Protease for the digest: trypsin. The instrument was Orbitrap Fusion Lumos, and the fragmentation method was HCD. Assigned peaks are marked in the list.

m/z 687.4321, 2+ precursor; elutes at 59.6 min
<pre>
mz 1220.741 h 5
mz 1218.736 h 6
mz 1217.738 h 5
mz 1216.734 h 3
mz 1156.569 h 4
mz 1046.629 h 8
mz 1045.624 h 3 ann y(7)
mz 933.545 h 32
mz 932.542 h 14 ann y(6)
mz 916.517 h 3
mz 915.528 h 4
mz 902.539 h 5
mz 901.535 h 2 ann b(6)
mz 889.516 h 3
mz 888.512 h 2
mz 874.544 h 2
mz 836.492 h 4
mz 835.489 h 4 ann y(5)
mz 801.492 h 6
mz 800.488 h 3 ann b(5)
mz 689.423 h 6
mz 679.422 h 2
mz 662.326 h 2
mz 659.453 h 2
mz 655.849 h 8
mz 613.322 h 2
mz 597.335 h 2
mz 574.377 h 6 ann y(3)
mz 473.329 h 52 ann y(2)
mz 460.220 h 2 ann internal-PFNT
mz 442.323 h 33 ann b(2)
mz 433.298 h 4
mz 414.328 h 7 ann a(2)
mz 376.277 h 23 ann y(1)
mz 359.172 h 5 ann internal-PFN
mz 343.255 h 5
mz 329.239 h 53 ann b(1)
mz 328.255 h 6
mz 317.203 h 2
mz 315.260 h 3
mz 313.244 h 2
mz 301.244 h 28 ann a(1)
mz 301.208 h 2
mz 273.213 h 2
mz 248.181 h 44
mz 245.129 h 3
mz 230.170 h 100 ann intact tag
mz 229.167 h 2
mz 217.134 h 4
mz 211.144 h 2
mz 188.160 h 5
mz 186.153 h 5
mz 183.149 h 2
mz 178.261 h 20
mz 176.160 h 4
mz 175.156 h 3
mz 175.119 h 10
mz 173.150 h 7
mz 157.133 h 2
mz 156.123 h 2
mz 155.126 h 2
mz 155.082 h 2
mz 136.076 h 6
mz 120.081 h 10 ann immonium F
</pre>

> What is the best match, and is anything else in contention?
- [TMT6plex]-VLPFNTPK[TMT6plex]: 98%

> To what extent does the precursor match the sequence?
The expected m/z is 687.4315, making the error +0.9 ppm.